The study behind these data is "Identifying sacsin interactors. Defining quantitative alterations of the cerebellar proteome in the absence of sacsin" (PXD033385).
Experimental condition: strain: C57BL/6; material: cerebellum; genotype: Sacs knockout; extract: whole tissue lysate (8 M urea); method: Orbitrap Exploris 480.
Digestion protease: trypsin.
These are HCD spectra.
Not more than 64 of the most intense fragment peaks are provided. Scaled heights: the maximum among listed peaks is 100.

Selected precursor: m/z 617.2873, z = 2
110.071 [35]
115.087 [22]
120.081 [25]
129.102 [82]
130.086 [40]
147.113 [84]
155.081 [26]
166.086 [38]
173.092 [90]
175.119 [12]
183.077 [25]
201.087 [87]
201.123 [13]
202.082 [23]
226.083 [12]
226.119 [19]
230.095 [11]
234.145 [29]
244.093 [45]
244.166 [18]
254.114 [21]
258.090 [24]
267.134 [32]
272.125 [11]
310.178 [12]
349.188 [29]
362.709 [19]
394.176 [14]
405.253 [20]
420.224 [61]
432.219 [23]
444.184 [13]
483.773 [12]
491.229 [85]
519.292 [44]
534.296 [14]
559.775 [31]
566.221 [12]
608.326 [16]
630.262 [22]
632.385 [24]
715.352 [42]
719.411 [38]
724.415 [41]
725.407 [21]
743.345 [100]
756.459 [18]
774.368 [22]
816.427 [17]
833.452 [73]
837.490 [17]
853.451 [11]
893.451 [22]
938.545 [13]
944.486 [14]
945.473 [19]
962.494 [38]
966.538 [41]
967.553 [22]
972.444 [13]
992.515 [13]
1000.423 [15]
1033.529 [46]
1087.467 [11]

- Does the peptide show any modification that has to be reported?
  Yes - carbamidomethylation on C8.

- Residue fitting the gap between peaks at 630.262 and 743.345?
  A residue mass of 113.084, that of leucine or isoleucine (L/I), matches the observed gap of 113.083.

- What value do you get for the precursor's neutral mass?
  (m/z − 1.00728) × 2 = 1232.560 Da.

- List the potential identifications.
    DGDRWIPC(+57.02)SK | almost certain

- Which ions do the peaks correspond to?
  y1-H2O	129.102
y1-NH3	130.086
y1	147.113
y2	234.145
y3	394.176
b4	444.184
y4	491.229
y9 2+	559.775
b5	630.262
a6	715.352
b6	743.345
b8	1000.423
b9	1087.467

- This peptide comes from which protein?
  Disintegrin and metalloproteinase domain-containing protein 23 (Adam23, Q9R1V7, Mus musculus), residues 640 to 649.